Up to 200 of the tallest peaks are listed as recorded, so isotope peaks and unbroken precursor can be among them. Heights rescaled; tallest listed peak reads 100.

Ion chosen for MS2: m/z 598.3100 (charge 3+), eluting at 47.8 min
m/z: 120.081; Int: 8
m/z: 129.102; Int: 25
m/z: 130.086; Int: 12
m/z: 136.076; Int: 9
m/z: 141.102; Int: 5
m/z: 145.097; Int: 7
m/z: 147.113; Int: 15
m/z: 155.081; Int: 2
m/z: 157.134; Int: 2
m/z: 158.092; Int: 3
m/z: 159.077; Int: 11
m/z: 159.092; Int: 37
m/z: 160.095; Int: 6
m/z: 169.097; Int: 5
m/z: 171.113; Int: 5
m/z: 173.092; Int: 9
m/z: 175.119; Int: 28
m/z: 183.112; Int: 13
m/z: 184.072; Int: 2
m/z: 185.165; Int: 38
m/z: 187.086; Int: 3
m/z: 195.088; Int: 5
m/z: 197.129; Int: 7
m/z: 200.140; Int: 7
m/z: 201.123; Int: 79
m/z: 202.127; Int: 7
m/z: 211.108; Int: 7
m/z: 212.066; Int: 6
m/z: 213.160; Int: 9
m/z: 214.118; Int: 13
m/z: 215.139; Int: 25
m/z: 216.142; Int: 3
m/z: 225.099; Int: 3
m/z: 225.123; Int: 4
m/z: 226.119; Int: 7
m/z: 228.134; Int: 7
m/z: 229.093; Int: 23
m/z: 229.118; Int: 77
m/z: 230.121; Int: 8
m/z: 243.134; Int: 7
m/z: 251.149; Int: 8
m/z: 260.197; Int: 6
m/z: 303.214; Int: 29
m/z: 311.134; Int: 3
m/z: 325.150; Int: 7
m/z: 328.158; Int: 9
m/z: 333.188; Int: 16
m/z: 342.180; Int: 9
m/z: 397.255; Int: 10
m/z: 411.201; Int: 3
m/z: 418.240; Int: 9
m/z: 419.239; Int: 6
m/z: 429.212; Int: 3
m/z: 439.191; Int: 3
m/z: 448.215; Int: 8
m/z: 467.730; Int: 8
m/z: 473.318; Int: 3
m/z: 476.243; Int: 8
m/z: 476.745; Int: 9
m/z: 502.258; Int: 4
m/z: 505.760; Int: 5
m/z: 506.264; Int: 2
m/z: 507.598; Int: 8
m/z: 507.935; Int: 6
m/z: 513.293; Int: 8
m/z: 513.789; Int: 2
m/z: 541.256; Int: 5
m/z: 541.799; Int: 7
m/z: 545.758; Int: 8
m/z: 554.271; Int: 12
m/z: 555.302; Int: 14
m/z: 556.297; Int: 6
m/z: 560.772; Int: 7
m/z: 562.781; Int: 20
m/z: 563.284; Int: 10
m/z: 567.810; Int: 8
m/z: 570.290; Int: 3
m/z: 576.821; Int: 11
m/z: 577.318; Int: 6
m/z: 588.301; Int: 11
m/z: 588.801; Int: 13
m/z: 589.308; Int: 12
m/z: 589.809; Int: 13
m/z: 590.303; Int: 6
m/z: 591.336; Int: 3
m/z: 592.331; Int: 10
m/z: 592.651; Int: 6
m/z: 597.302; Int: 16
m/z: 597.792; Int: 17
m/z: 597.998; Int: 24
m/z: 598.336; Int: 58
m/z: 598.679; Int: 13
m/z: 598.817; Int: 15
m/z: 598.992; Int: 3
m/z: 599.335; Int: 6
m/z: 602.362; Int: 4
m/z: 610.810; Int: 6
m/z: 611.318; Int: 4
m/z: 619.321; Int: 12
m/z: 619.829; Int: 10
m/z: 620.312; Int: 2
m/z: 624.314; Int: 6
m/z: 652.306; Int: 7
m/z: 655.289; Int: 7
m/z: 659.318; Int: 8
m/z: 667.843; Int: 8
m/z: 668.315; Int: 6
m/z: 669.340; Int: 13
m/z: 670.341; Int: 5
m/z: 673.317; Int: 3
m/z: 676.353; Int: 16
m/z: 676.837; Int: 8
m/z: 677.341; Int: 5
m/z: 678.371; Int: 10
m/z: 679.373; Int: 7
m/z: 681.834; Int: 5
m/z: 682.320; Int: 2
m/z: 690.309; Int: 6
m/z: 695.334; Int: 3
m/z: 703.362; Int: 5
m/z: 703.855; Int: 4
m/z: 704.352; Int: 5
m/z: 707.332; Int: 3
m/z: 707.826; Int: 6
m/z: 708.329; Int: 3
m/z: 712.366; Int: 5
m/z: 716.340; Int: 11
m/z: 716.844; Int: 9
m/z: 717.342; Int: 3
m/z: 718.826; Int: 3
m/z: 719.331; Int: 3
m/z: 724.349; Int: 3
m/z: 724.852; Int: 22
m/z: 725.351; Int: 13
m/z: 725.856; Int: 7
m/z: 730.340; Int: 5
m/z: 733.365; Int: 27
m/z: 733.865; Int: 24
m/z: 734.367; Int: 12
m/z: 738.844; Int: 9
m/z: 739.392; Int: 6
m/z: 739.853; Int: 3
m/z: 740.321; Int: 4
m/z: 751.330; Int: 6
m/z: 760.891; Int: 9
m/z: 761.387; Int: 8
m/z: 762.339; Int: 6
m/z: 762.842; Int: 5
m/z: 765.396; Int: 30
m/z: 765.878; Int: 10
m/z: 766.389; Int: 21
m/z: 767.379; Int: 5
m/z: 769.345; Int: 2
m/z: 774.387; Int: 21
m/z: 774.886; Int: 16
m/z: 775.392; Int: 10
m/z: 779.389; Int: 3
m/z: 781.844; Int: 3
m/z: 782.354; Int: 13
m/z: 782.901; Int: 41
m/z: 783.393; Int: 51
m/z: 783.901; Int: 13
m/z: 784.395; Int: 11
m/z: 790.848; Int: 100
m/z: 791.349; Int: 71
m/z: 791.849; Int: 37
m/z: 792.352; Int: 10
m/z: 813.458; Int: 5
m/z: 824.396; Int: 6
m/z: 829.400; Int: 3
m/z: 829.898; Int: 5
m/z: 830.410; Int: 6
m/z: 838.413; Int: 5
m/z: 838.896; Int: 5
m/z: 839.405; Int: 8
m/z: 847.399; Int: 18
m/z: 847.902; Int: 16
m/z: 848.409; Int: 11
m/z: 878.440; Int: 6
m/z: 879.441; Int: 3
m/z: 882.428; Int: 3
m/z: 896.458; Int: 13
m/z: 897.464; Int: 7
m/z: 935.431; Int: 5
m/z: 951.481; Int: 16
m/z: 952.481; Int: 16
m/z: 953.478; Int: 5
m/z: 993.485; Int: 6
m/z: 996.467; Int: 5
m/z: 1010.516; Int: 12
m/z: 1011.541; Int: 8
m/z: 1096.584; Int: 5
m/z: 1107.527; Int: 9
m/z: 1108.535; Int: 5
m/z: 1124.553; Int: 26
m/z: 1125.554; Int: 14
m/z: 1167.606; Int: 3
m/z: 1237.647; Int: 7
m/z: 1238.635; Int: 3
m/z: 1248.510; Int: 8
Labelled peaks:
mz,ion
147.113,y1
303.214,y2
418.240,y3
555.302,y4
669.340,y5
896.458,y7
505.760,y8^2+
562.781,y9^2+
1237.647,y10
619.321,y10^2+
676.353,y11^2+
733.365,y12^2+
782.901,y13^2+
229.118,b2
783.393,b7
1010.516,b9
1124.553,b10
129.102,y1-18
130.086,y1-17
652.306,y5-17
554.271,y9-17^2+
610.810,y10-17^2+
724.349,y12-18^2+
724.852,y12-17^2+
774.387,y13-17^2+
838.413,y14-18^2+
838.896,y14-17^2+
211.108,b2-18
765.396,b7-18
993.485,b9-17
1107.527,b10-17
201.123,a2
200.140,internal NL-28
214.118,internal VN
228.134,internal NL
229.093,internal NN
202.127,a2 isotope
230.121,b2 isotope
506.264,y8^2+ isotope
563.284,y9^2+ isotope
670.341,y5 isotope
725.351,y12-17^2+ isotope
725.856,y12-17^2+ 2nd isotope
733.865,y12^2+ isotope
734.367,y12^2+ 2nd isotope
774.886,y13-17^2+ isotope
775.392,y13-17^2+ 2nd isotope
784.395,b7 isotope
839.405,y14-17^2+ isotope
897.464,y7 isotope
1108.535,b10-17 isotope
1125.554,b10 isotope
Interpretation: VEVNNLNNLNNHDRK [90%]
Molecular formula: C73H121N27O26
Calculated mass: 1791.8976 Da
Share of listed intensity explained: 38%
Bond coverage: 13 of 14
Observed mass: 1791.908 Da
Order taken from the database: V1-E2

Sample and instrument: The sample was obtained from Homo sapiens. Experimental condition: run type: fraction series; strain: HEK293; material: cells; dose: 250 µg peptide; fraction: 06. Digested with trypsin. Peptide fragmentation: HCD.